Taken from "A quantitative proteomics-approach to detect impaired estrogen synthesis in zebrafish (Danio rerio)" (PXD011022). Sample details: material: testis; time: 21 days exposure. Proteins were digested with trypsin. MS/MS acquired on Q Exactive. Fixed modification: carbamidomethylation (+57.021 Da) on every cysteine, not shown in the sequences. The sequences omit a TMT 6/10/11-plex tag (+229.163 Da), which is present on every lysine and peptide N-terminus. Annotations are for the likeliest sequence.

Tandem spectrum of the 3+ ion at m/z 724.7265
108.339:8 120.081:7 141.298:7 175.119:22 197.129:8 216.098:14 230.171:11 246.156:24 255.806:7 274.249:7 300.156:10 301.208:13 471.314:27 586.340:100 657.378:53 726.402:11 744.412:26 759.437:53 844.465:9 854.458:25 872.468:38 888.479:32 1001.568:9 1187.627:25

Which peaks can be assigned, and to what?
y1 (175.119), int. SQ (216.098), whole tag (230.171), y2 (246.156), int. LGE (300.156), b1 (301.208), b3 (471.314), b4 (586.340), b5 (657.378), b6-H2O (726.402), b6 (744.412), y7 (759.437), b7-H2O (854.458), b7 (872.468), y8 (888.479), y9 (1001.568), y11 (1187.627)

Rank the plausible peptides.
1. AAVDASQLGELEGILTEAR - almost certain